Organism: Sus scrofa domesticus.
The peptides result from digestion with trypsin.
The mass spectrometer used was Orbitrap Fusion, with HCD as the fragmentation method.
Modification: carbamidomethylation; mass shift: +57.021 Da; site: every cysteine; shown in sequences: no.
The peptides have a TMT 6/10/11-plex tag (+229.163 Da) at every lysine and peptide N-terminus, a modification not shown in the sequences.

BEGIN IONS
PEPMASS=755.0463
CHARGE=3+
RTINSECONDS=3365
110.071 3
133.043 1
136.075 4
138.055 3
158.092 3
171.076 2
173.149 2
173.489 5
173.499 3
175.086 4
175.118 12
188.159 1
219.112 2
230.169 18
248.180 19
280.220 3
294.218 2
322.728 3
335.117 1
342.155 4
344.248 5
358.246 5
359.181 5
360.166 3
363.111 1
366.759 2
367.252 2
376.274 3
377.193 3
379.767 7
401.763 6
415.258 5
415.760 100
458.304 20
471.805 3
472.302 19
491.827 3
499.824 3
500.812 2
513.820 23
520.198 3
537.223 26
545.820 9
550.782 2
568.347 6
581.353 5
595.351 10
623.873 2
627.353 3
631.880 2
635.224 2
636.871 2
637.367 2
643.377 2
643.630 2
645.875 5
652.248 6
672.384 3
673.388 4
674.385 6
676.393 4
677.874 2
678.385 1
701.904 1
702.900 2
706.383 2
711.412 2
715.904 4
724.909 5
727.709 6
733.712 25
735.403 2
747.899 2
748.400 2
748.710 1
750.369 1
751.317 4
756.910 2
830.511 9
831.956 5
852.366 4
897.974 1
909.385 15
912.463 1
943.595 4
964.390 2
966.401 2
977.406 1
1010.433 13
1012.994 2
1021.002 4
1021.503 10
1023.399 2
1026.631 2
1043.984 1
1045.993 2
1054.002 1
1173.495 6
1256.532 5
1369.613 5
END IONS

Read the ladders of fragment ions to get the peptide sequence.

Charge 3+ and m/z 755.0463 put the neutral mass of the precursor at 2262.117 Da.

y series, read from the C-terminus, starting from water plus a proton (19.018):
y1 175.118: +156.100 = R
y(n) 377.193: +202.075 = a mass that would fit A + M, or D + S
y(n) 537.223: +160.030 = C(+57.02)
y(n) 652.248: +115.025 = D
y(n) 751.317: +99.069 = V
y(n) 852.366: +101.049 = T
y(n) 909.385: +57.019 = G
y(n) 1010.433: +101.048 = T
y(n) 1173.495: +163.062 = Y
Step from the final y ion to the whole peptide (MH+): 1089.63 = residues not identified by this step

b series, read from the N-terminus, beginning at a proton (1.007):
b(n) 830.511: +829.504 = residues not identified by this step
b(n) 943.595: +113.084 = L/I

Joining the ladders at b 943.595 and y 1173.495: 147.04 = M(+15.99)

Reading, N- to C-terminus: {829.504}LM(ox)YTGTVDC{202.075}R (unresolved stretches are given as masses). Any L could be I.

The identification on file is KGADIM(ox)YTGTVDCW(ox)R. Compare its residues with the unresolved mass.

(tmt)-K(tmt)GAD accounts for the 829.504 gap (calc. 829.506).
W(ox) accounts for the 202.075 gap (calc. 202.074).
Total: 2262.118 Da calculated, 2262.117 Da from the precursor.

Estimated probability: 90%
Annotated peaks:
  175.118 y1
  377.193 y2
  537.223 y3
  652.248 y4
  751.317 y5
  852.366 y6
  909.385 y7
  1010.433 y8
  1173.495 y9
  294.218 b1++
  322.728 b2++
  358.246 b3++
  830.511 b4
  415.760 b4++
  943.595 b5
  472.302 b5++
  545.820 b6++
  627.353 b7++
  677.874 b8++
  706.383 b9++
  756.910 b10++
  158.092 y1-NH3
  359.181 y2-H2O
  360.166 y2-NH3
  520.198 y3-NH3
  635.224 y4-NH3
  1256.532 y10-CH4SO
  1369.613 y11-CH4SO
  1026.631 b6-CH4SO
  747.899 b10-H2O++
  748.400 b10-NH3++
  733.712 p-CH4SO+++
  335.117 internal-CW(ox)-CO
  363.111 internal-CW(ox)
  133.043 imm. C(cam)
  136.075 imm. Y
  230.169 intact tag